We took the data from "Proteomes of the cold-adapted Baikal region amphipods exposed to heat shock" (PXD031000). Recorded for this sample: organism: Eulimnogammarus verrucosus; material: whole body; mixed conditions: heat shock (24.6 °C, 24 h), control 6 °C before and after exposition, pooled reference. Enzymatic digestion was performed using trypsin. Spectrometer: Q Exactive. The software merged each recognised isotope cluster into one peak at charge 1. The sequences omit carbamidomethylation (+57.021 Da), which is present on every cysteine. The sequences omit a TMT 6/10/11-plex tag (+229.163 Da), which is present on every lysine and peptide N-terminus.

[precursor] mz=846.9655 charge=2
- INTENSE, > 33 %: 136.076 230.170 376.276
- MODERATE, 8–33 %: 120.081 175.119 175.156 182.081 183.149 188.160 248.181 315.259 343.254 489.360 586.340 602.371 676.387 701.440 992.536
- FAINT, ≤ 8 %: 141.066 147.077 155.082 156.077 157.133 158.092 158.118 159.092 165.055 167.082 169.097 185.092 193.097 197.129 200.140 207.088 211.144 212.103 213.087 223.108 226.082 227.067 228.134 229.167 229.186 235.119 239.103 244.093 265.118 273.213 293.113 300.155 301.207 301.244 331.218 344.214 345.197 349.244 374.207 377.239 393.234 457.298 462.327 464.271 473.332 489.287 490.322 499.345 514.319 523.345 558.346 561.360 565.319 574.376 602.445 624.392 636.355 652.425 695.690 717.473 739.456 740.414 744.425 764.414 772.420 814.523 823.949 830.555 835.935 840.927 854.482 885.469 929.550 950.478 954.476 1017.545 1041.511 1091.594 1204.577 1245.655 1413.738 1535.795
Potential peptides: {"LFADYDSYIK": "firm"}
Modified residues: only the fixed ones; Formula: C75[13C]8H123N13[15N]2O22; Theoretical neutral mass: 1691.9176 Da; Observed mass: 1691.916 Da; Cleavage: one end was not made by the enzyme; Residues the ladder does not order: none
Peak annotations: 230.170 = whole tag; 376.276 = y1; 136.076 = immonium Y; 343.254 = b1; 489.360 = y2; 120.081 = immonium F; 315.259 = a1; 676.387 = b4; 739.456 = y4; 490.322 = b2; 954.476 = b6; 1041.511 = b7; 561.360 = b3; 462.327 = a2; 1204.577 = b8; 1017.545 = y6; 652.425 = y3; 854.482 = y5